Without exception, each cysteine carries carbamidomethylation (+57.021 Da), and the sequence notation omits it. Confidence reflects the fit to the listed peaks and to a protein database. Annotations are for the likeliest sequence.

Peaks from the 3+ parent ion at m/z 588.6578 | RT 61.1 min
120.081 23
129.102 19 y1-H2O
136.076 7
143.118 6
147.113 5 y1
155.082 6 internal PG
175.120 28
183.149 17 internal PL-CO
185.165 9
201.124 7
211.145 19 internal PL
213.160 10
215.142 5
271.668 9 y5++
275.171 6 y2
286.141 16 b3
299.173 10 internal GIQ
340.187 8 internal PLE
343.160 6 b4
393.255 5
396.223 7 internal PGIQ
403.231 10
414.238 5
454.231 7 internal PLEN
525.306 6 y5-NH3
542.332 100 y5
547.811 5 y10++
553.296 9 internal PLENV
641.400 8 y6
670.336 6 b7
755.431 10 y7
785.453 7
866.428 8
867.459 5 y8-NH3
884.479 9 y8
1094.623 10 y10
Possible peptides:
- GDLGVEVPLENVPGIQK (prob. 0.99)
Modifications: none; Molecular formula: C78H130N20O26; Precursor mass error: +2.9 ppm; Explained intensity: 70%; Cleavages seen: 9 of 16; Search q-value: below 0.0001; Protein: Pyruvate kinase (pyk, Q57BD3); Location: 242-258; Protein's organism: Brucella abortus

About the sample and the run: The specimen is from Brucella abortus. Sample conditions: strain: 104-M; material: cells. Digestion: trypsin. Instrument: Q Exactive.